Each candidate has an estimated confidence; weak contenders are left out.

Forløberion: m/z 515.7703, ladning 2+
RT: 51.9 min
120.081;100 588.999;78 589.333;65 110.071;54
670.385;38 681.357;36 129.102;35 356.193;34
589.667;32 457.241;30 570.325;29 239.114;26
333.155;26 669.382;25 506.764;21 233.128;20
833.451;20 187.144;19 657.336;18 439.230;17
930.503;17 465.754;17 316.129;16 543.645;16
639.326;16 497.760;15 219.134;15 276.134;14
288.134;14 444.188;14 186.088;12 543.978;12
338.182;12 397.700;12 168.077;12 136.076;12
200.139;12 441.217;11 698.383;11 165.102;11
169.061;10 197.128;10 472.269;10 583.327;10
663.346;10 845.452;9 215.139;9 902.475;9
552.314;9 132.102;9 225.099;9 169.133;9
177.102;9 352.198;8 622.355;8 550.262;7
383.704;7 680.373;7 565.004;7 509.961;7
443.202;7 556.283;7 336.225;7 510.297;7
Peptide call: QGFQLTHSL, 99%
Calculated mass: 1029.5243 Da
Share of listed intensity explained: 54%
Measured neutral mass: 1029.526 Da
Peak assignments:
120.081;100[imm F] 588.999;78[unassigned] 589.333;65[unassigned] 110.071;54[imm H]
670.385;38[unassigned] 681.357;36[y6-17] 129.102;35[unassigned] 356.193;34[y3]
589.667;32[unassigned] 457.241;30[y4] 570.325;29[y5] 239.114;26[internal TH]
333.155;26[b3] 669.382;25[unassigned] 506.764;21[p-18^2+] 233.128;20[unassigned]
833.451;20[unassigned] 187.144;19[internal LT-28] 657.336;18[b6-18] 439.230;17[y4-18]
930.503;17[unassigned] 465.754;17[unassigned] 316.129;16[b3-17] 543.645;16[unassigned]
639.326;16[unassigned] 497.760;15[unassigned] 219.134;15[y2] 276.134;14[internal FQ]
288.134;14[unassigned] 444.188;14[b4-17] 186.088;12[b2] 543.978;12[unassigned]
338.182;12[y3-18] 397.700;12[b7-18^2+] 168.077;12[b2-18] 136.076;12[unassigned]
200.139;12[unassigned] 441.217;11[b8-18^2+] 698.383;11[y6] 165.102;11[unassigned]
169.061;10[b2-17] 197.128;10[internal LT-18] 472.269;10[unassigned] 583.327;10[unassigned]
663.346;10[unassigned] 845.452;9[y7] 215.139;9[internal LT] 902.475;9[y8]
552.314;9[y5-18] 132.102;9[y1] 225.099;9[internal HS] 169.133;9[unassigned]
177.102;9[unassigned] 352.198;8[internal LTH] 622.355;8[unassigned] 550.262;7[unassigned]
383.704;7[unassigned] 680.373;7[y6-18] 565.004;7[unassigned] 509.961;7[unassigned]
443.202;7[b4-18] 556.283;7[b5-18] 336.225;7[unassigned] 510.297;7[unassigned]

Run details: Species listed for the study: Escherichia coli and Homo sapiens. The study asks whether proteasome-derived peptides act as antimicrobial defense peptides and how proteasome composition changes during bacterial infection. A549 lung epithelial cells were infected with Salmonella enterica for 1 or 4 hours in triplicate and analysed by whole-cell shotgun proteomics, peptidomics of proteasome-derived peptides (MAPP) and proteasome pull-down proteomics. A549 cells infected with Salmonella enterica; MAPP proteasome-peptide isolation, proteasome pull-down and whole-cell extract; trypsin digestion for shotgun; label-free LC-MS/MS on Orbitrap Exploris 480. Sample conditions: strain: A549; material: cells. No enzymatic digestion preceded the measurement of these peptides. Spectra were acquired by HCD fragmentation; the instrument was Orbitrap Exploris 480.